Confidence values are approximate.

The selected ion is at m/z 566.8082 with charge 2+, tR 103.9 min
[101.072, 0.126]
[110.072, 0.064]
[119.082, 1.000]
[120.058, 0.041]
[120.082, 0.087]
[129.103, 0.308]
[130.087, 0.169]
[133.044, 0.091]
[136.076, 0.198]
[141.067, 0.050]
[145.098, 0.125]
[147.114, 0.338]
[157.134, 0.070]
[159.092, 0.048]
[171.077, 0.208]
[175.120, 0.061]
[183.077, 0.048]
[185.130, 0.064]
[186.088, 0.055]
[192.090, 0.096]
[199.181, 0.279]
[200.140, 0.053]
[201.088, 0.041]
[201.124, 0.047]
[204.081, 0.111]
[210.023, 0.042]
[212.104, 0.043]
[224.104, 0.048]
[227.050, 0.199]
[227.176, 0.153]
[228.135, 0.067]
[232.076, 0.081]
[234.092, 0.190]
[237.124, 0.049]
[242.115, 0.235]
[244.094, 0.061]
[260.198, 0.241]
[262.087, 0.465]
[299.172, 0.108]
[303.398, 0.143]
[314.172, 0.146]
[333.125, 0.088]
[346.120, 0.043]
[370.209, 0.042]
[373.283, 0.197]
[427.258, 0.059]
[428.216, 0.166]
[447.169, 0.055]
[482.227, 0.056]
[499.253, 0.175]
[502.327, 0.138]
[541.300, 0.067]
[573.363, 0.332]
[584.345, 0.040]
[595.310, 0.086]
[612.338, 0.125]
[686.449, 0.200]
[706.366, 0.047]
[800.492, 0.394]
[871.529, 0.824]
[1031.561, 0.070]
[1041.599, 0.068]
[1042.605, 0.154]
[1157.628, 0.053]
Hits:
* TC[Carbamidomethyl]ANLAEILK: 0.99
Modifications: carbamidomethylation on C2; Elemental formula: C48H85N13O16S; Precursor mass error: +5.3 ppm; Matched intensity: 49%; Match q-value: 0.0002; Stretches of unproven order: none
Explained peaks:
129.103  y1-18
130.087  y1-17
133.044  immonium C(cam)
147.114  y1
234.092  a2
260.198  y2
262.087  b2
299.172  int(ANL)
314.172  int(LAE)
333.125  b3
346.120  int(C[Carbamidomethyl]AN)
370.209  int(ANLA)
373.283  y3
427.258  int(LAEI)
428.216  int(NLAE)
447.169  b4
502.327  y4
573.363  y5
686.449  y6
800.492  y7
871.529  y8
1031.561  y9

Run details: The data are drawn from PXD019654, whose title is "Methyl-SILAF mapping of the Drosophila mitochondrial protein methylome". The biological source of the sample is Drosophila melanogaster. Digested with trypsin. Fragmented by HCD.